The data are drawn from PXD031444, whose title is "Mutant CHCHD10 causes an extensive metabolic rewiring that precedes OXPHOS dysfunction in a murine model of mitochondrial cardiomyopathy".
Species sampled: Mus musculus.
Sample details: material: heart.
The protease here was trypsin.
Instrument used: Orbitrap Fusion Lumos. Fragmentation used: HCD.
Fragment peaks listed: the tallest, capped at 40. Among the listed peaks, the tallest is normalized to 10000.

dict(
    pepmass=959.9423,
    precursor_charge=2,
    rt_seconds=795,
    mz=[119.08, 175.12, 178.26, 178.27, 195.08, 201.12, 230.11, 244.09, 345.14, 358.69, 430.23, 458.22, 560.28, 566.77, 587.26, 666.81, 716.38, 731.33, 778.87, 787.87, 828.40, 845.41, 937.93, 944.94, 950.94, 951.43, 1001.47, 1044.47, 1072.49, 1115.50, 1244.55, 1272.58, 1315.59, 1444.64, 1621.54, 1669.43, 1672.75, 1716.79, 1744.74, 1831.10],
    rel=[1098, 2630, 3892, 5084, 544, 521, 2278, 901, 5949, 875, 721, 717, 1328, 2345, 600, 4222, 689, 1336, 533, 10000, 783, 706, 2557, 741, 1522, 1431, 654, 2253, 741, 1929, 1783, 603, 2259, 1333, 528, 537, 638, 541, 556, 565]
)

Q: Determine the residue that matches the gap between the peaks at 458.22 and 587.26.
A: The distance between the peaks is 129.04, which fits the residue mass of glutamate (E), 129.04.

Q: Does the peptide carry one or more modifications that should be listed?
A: Nope.

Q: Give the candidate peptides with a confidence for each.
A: TQDIEAEASEERQQER (near certain)

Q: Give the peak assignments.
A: 175.12 (y1), 230.11 (b2), 244.09 (QD internal), 345.14 (b3), 430.23 (a4), 458.22 (b4), 560.28 (y4), 566.77 (y9++), 587.26 (b5), 666.81 (y11++), 716.38 (y5), 731.33 (y12++), 778.87 (y13-H2O++), 787.87 (y13++), 828.40 (y6-NH3), 845.41 (y6), 950.94 (precursor-H2O++), 951.43 (precursor-NH3++), 1044.47 (y8-NH3), 1115.50 (y9-NH3), 1244.55 (y10-NH3), 1315.59 (y11-NH3), 1444.64 (y12-NH3), 1672.75 (y14-NH3)

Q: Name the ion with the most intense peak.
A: m/z 787.87 is identified as y13++, representing the last 13 residues (IEAEASEERQQER), charge 2+.